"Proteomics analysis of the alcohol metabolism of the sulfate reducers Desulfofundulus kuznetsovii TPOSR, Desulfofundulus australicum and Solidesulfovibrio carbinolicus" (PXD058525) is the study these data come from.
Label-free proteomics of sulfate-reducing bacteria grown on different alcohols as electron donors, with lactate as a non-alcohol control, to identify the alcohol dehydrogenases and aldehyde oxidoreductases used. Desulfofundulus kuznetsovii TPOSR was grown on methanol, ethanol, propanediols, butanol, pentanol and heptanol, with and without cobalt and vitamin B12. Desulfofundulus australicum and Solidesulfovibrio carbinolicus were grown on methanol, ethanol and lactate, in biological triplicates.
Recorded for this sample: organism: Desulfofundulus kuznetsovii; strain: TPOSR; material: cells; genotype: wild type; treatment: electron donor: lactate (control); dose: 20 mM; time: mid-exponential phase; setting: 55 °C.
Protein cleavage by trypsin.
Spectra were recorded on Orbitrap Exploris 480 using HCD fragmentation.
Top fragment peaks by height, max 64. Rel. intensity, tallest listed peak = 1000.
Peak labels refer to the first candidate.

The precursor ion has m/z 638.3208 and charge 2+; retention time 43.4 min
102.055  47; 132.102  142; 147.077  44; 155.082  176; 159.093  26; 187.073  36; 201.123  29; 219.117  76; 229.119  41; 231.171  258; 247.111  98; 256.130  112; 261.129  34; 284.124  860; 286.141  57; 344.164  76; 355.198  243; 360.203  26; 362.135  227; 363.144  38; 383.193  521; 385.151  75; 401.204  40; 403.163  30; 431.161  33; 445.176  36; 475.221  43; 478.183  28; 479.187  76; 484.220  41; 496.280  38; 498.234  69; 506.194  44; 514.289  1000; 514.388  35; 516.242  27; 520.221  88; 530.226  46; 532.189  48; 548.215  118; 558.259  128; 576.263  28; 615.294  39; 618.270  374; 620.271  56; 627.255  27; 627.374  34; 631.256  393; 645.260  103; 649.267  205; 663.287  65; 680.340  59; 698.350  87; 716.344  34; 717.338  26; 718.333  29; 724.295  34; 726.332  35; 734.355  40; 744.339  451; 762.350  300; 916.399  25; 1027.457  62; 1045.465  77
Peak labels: y1 +L 132.102; y2 +V 231.171; y5 +PGE 514.289; y6 +I 627.374; b2 +M(+15.99)V 247.111; b3 +D 362.135; b4 +W 548.215; b5 +T 649.267; b6 +I 762.350; b9 +PGE 1045.465; y5-H2O 496.280; b4-CH4SO 484.220; b5-H2O 631.256; b6-CH4SO 698.350; b6-H2O 744.339; b9-H2O 1027.457; a2 219.117; a4 520.221; a6 734.355; internal-PG 155.082; internal-GE 187.073; internal-EV-CO 201.123; internal-EV 229.119; internal-PGE 284.124; internal-GEV 286.141; internal-PGEV 383.193; internal-DWT-H2O 385.151; internal-DWT 403.163; internal-DWTI 516.242; imm(E) 102.055; imm(W) 159.093
Peptide: M(+15.99)VDWTIPGEVL - firm
Chemical formula: C58H90N12O18S; Calculated monoisotopic mass: 1274.6217 Da; Precursor error: +4.2 ppm; Matched intensity: 73%; Backbone bonds with an ion: 7 of 10; Cleavage: one end was not made by the enzyme; Residues the ladder does not order: M1-V2, P7-E9